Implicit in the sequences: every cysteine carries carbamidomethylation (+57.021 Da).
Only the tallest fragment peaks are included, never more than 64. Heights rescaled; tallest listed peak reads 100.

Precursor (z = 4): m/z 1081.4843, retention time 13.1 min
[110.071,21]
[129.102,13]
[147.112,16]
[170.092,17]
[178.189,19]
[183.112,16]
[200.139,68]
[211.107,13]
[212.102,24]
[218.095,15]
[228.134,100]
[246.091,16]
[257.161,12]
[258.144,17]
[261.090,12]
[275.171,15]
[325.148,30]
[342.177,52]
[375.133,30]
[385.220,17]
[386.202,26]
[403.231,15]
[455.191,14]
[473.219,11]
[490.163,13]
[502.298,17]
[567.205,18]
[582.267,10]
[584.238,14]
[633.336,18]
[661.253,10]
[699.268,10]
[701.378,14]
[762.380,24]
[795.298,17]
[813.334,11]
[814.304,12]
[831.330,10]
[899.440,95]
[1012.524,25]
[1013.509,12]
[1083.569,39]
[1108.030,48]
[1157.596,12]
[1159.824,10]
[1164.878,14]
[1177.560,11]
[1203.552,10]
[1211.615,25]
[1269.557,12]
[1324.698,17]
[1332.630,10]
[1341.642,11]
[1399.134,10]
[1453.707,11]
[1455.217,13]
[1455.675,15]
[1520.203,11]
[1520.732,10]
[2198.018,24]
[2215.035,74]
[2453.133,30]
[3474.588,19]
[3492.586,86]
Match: NLNMENDPNNEEIDEVTHPNGNYDTELQALHEMVQQK
Certainty: 99%
Formula: C179H276N52O69S2 | Calculated monoisotopic mass: 4321.9128 Da | Mass error: -1.1 ppm | Matched intensity: 83% | Cleavages seen: 18 of 36 | Measured neutral mass: 4321.908 Da | Stretches of unproven order: N1-L2, E5-D7, P8-E12, I13-V16, T17-H18, P19-E26
Fragment matches:
| m/z | ion |
|---|---|
| 228.134 | b2 |
| 899.440 | y7 |
| 3492.586 | y30 |
| 2215.035 | y19 |
| 200.139 | a2 |
| 342.177 | b3 |
| 1108.030 | y19^2+ |
| 1083.569 | y9 |
| 375.133 | int NME |
| 325.148 | b3-17 |
| 2453.133 | y21 |
| 386.202 | y3-17 |
| 1012.524 | y8 |
| 1211.615 | y10 |
| 212.102 | int PN |
| 2198.018 | y19-17 |
| 762.380 | y6 |
| 110.071 | H immonium |
| 3474.588 | y30-18 |
| 633.336 | y5 |
| 1324.698 | y11 |
| 502.298 | y4 |
| 258.144 | y2-17 |
| 385.220 | y3-18 |
| 246.091 | int NM |
| 147.112 | y1 |
| 275.171 | y2 |
| 218.095 | int NM-28 |
| 403.231 | y3 |
| 1164.878 | y30^3+ |
| 584.238 | b5-18 |
| 455.191 | int PNNE |
| 211.107 | b2-17 |
| 1455.217 | y25^2+ |
| 129.102 | y1-18 |
| 490.163 | int MEND |
| 257.161 | y2-18 |
| 814.304 | b7-17 |
| 261.090 | int ME |
| 813.334 | b7-18 |
| 473.219 | b4 |
| 831.330 | b7 |
| 1332.630 | y23-17^2+ |
| 699.268 | b6-17 |
| 661.253 | int PNGNYD |

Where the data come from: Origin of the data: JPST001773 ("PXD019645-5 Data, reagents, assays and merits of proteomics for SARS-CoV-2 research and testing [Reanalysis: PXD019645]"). Proteins were digested with trypsin. Which instrument? Orbitrap Fusion Lumos.